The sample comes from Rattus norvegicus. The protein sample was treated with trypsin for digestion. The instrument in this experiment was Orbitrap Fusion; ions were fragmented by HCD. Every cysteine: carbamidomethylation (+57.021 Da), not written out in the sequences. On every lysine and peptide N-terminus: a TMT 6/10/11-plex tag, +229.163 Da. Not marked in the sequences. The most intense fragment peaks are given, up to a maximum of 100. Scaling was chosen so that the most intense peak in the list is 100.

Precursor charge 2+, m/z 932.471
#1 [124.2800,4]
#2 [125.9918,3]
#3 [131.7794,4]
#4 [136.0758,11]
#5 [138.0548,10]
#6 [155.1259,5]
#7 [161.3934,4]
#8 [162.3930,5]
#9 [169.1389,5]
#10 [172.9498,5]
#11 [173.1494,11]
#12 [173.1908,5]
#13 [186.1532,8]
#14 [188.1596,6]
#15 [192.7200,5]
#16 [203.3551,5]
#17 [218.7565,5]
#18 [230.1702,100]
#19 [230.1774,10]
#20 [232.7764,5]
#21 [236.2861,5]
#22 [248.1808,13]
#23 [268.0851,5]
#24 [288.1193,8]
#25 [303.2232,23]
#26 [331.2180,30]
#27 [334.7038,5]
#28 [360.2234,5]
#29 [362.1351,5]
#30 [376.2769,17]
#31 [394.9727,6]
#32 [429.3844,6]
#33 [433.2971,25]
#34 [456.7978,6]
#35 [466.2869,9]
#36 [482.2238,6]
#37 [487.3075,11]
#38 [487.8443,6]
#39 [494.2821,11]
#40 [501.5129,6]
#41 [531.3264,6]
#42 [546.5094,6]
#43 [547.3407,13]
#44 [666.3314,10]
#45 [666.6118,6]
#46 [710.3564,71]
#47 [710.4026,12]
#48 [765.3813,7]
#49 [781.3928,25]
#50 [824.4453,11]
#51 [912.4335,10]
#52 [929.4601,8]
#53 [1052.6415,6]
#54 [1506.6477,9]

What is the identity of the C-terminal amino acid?
Lysine [K].

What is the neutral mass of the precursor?
The calculation (m/z − 1.00728) × 2 returns 1862.927 Da.

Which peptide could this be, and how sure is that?
TYTDAMQNYNGK [0.99]

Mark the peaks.
376.2769,y1
433.2971,y2
547.3407,y3
710.4026,y4
824.4453,y5
331.2180,b1
494.2821,b2
710.3564,b4
781.3928,b5
912.4335,b6
303.2232,a1
466.2869,a2
288.1193,int TDA
136.0758,immonium Y
230.1702,intact tag

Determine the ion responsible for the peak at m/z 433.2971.
Assignment for m/z 433.2971: y2, i.e. the last 2 residues (GK), charge 1+.